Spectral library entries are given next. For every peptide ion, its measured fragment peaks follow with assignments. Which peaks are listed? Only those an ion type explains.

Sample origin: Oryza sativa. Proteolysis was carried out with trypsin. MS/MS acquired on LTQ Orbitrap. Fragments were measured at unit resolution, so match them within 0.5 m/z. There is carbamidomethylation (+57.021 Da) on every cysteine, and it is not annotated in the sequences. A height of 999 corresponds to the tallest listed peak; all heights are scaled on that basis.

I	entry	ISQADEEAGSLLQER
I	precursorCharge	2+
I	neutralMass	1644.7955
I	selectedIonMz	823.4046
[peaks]
304.28   130 [y2]; 414.33   58 [y3-H2O]; 432.33   467 [y3]; 515.11   87 [b5]
545.37   552 [y4]; 644.33   75 [b6]; 658.48   245 [y5]; 714.61   216 [y13-H2O²⁺]
723.48   218 [y13²⁺]; 745.43   401 [y6]; 755.35   96 [b7-H2O]; 766.93   115 [y14²⁺]
773.41   170 [b7]; 784.45   71 [y7-H2O]; 802.51   999 [y7]; 803.52   100 [y7 iso1]
844.27   96 [b8]; 873.54   692 [y8]; 874.65   67 [y8 iso1]; 883.27   86 [b9-H2O]
901.35   148 [b9]; 970.31   129 [b10-H2O]; 988.39   123 [b10]; 1002.61   417 [y9]
1101.36   225 [b11]; 1113.58   57 [y10-H2O]; 1131.60   307 [y10]; 1196.50   158 [b12-H2O]
1214.41   288 [b12]; 1246.62   300 [y11]; 1317.63   217 [y12]; 1342.58   155 [b13]
1471.48   88 [b14]
Posterior probability: 99%

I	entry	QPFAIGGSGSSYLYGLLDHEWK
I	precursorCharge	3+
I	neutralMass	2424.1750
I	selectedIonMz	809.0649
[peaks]
333.07   19 [y2]; 427.00   55 [b4-NH3]; 540.17   83 [b5-NH3]; 580.92   25 [y9²⁺]
714.22   26 [y5]; 827.32   26 [y6]; 834.47   21 [y14²⁺]; 906.55   109 [y16²⁺]
925.95   29 [y17-H2O²⁺]; 935.07   999 [y17²⁺]; 973.40   24 [b19-H2O²⁺]; 991.56   181 [y18²⁺]
997.36   27 [y8]; 1038.09   169 [b20-H2O²⁺]; 1101.00   98 [y20²⁺]; 1131.02   52 [b21-H2O²⁺]
1134.37   20 [b12-H2O]; 1160.37   50 [y9]; 1247.42   30 [b13-H2O]; 1248.38   20 [b13-H2O iso1]
Posterior probability: 99%